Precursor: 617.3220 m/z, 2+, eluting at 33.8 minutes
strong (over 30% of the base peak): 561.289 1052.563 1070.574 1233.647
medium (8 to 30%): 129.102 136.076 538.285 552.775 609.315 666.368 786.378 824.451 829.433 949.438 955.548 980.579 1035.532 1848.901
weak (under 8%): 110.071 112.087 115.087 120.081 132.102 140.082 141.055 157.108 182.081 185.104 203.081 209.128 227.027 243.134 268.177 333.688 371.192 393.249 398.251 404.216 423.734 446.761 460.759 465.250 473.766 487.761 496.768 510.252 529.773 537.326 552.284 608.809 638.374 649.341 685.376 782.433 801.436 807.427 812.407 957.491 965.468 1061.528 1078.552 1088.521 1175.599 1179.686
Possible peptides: {"KRYGYRLDY": "99%"}
Elemental formula: C57H84N16O15
Monoisotopic mass: 1232.6302 Da
Precursor error: -0.6 ppm
Intensity explained: 25%
Bonds covered: 4 of 8
Protein's organism: Homo sapiens
Observed mass: 1232.629 Da
Interpreted peaks:
  182.08 y1
  786.38 y6
  949.44 y7
  824.45 b6
  1052.56 b8
  1088.52 y8-NH3
  268.18 b2-NH3
  807.43 b6-NH3
  404.22 b6-NH3++
  460.76 b7-NH3++
  1035.53 b8-NH3
  608.81 parent-NH3++
  112.09 R-NH3 immonium
  136.08 Y immonium

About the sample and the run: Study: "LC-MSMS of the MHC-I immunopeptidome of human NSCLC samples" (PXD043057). The sample was taken from Homo sapiens. The sample: material: lung tumor tissue; clinical group: non-small cell lung carcinoma; extract: MHC class I immunoprecipitation (W6/32), eluted peptides. Sample preparation did not include digestion with a protease. These spectra were measured on orbitrap.